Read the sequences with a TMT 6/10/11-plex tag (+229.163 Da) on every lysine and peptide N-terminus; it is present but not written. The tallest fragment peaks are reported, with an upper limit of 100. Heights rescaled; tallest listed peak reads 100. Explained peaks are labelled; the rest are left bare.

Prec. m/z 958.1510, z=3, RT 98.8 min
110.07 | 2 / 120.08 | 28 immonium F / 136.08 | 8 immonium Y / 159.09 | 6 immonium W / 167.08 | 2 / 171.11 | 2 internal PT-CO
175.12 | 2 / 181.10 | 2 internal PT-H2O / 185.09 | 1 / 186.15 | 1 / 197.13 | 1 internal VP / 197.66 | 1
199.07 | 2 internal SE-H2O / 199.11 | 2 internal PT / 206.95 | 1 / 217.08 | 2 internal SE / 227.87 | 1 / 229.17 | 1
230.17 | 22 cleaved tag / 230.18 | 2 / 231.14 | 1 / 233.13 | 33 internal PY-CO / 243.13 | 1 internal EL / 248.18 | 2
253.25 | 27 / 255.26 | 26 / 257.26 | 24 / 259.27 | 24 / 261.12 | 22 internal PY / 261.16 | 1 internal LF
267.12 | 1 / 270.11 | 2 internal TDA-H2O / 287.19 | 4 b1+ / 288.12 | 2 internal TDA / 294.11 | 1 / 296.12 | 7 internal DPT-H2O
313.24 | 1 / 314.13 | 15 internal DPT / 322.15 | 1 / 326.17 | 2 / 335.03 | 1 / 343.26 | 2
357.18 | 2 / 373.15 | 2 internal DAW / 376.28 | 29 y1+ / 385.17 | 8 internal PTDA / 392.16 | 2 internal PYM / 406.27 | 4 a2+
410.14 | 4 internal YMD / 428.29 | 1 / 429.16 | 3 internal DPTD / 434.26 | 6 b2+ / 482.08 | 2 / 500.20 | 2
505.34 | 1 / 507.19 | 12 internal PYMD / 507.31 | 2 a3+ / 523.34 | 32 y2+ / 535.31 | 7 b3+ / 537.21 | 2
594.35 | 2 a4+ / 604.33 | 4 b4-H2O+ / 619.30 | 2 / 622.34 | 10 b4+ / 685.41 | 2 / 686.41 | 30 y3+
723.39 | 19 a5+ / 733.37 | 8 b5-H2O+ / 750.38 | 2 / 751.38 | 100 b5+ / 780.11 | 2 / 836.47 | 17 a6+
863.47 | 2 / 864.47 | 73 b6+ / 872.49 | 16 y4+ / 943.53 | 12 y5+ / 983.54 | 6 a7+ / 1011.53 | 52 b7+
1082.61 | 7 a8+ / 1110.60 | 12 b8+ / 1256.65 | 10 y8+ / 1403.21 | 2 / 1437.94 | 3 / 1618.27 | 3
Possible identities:
1) GFTSELFVPYMDPTDAWYFK 0.99
Molecular formula: C133[13C]8H196N24[15N]2O36S
Calculated mass: 2871.4235 Da
Error: +2.7 ppm
Share of listed intensity explained: 81%
Cleavages seen: 14 of 19
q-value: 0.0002
Stretches of unproven order: P9-D12, P13-D15

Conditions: Species of origin: Lathyrus oleraceus subsp. oleraceus. Experimental condition: material: seed protein isolate. The protein sample was treated with trypsin for digestion. Instrument used: Q Exactive.